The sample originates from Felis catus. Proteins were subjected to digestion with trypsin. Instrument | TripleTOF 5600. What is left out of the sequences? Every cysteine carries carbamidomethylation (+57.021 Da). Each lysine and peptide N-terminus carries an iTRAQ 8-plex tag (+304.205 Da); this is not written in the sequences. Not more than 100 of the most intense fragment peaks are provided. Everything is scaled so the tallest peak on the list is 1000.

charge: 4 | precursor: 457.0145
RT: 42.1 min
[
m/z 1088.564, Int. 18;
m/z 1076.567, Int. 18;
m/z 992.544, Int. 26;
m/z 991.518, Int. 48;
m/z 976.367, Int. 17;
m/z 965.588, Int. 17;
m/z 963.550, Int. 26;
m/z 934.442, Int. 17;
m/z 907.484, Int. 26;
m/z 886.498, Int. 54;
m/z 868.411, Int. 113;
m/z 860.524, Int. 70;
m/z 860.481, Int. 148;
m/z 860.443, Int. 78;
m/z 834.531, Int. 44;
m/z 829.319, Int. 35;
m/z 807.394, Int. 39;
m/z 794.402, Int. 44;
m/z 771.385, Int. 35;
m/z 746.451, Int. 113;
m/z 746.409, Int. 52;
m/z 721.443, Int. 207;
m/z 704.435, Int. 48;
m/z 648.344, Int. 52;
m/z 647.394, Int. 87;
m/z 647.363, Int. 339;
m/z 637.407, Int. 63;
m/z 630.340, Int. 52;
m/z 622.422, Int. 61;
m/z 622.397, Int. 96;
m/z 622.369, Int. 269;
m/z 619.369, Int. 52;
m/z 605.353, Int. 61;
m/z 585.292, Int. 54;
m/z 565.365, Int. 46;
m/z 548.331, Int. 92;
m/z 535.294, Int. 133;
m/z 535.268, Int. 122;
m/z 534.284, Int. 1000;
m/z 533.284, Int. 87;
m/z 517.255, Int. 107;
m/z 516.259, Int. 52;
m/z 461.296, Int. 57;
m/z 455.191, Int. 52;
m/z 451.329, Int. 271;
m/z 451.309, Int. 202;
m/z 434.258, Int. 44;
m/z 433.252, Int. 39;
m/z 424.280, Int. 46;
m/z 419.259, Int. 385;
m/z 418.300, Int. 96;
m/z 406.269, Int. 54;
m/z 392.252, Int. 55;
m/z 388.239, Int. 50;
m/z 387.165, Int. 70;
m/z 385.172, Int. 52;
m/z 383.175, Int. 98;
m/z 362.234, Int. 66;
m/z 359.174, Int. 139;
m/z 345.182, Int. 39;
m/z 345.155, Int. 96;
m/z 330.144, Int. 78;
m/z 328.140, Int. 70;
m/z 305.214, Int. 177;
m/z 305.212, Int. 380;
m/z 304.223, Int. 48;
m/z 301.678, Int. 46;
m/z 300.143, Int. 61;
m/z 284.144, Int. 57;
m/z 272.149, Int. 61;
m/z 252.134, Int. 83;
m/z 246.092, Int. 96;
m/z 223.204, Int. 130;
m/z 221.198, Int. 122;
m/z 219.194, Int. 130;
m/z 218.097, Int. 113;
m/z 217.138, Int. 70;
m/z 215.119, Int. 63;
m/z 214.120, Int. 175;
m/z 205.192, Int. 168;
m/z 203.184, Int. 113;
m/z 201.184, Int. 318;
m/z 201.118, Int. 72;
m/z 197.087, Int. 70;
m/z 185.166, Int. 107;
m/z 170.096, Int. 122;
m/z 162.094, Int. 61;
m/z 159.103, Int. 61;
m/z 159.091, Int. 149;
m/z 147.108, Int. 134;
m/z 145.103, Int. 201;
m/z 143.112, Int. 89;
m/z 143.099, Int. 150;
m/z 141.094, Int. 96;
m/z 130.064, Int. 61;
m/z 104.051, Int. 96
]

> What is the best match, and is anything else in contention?
NDIVNMLVGNK
Chance of being right: 0.99
Alternative assignments: none

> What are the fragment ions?
565.365: y2; 721.443: y4; 834.531: y5; 965.588: y6; 419.259: b1; 534.284: b2; 647.363: b3; 860.481: b5; 991.518: b6; 548.331: y2-NH3; 605.353: y3-NH3; 704.435: y4-NH3; 517.255: b2-NH3; 630.340: b3-NH3; 619.369: a3; 359.174: int(NML); 104.051: Imm-M; 305.214: intact tag

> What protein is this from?
Ras-related protein Rab-18 (RAB18, A0ABI7XQJ9), residues 113 to 123.